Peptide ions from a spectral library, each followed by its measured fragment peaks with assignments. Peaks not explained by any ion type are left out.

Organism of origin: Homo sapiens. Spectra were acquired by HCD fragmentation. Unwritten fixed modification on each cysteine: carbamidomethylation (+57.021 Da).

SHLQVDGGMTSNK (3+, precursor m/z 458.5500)
```
449.235,100 <y4>
466.241,75 <b4>
225.098,43 <b2>
338.181,41 <b3>
348.188,32 <y3>
129.102,30 <y1-H2O>
694.319,28 <y7>
776.365,26 <b8-H2O>
580.275,22 <y5>
261.155,20 <y2>
565.308,16 <b5>
794.374,16 <b8>
809.341,15 <y8>
637.295,12 <y6>
225.120,8 <y4(2+)>
680.337,6 <b6>
147.112,6 <y1>
562.268,5 <y5-H2O>
310.147,5 <y6-H2O(2+)>
548.284,4 <b5-NH3>
244.127,4 <y2-NH3>
338.659,4 <y7-H2O(2+)>
```
Probability correct: 90%

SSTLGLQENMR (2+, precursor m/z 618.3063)
```
847.410,100 <y7>
258.109,35 <b3-H2O>
677.306,29 <y5>
790.388,21 <y6>
960.490,17 <y8>
549.246,13 <y4>
187.144,10 <internal TL-CO>
522.267,8 <y9-H2O(2+)>
276.119,7 <b3>
1061.543,6 <y9>
420.202,6 <y3>
175.119,5 <y1>
830.387,5 <y7-NH3>
254.151,4 <internal TLG-H2O>
215.139,2 <internal TL>
175.072,2 <b2>
660.276,2 <y5-NH3>
147.077,2 <a2>
371.193,2 <b4-H2O>
306.159,2 <y2>
428.216,2 <b5-H2O>
272.162,2 <internal TLG>
395.698,2 <y6(2+)>
197.128,1 <internal TL-H2O>
143.118,1 <internal LG-CO>
659.288,1 <y5-H2O>
171.113,1 <internal LG>
```
Probability correct: 99%